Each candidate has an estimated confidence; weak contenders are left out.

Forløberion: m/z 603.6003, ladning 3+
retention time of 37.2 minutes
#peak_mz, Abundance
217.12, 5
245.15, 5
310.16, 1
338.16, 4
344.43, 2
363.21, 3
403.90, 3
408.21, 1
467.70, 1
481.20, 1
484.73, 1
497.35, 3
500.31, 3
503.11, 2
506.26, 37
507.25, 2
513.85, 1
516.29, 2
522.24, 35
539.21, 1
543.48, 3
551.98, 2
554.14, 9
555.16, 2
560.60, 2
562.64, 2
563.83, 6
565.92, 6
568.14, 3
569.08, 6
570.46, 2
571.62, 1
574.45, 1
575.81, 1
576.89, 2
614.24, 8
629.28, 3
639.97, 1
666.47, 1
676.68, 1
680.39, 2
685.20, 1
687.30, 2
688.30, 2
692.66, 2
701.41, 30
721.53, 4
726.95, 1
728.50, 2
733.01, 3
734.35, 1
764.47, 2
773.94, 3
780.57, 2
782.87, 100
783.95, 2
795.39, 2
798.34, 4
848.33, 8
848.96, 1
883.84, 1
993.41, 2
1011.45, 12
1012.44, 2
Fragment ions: [(363.21, "y3"), (500.31, "y4"), (629.28, "y5"), (728.50, "y6"), (1011.45, "y9"), (506.26, "y9^2"), (563.83, "y10^2"), (614.24, "y11^2"), (701.41, "y12^2"), (782.87, "y13^2"), (522.24, "y13^3"), (848.33, "y14^2"), (245.15, "b2"), (798.34, "b6"), (497.35, "y9-18^2"), (773.94, "y13-18^2"), (217.12, "a2"), (1012.44, "y9+i")]
Likeliest peptide: IMYC[+71.0371]TDPGEVEHSTR
Conf.: strong, 90%
PTMs: propionamide on C4 | Elemental formula: C75H117N21O27S2 | Precursor mass error: -4.3 ppm | Bonds covered: 10 of 14

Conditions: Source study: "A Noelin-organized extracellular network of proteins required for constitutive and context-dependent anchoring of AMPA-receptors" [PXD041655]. The study's record names Mus musculus and Rattus norvegicus. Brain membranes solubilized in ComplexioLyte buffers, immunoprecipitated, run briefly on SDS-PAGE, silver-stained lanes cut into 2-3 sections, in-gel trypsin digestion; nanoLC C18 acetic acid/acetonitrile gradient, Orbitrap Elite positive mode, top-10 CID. Sample conditions: method: Orbitrap Elite, nanoLC-MS/MS, CID top-10, positive; genotype: wild type; treatment: affinity purification with anti-His-tag antibody. Protein cleavage by trypsin. The data were collected using CID fragmentation. Fragment tolerance: 0.5 m/z.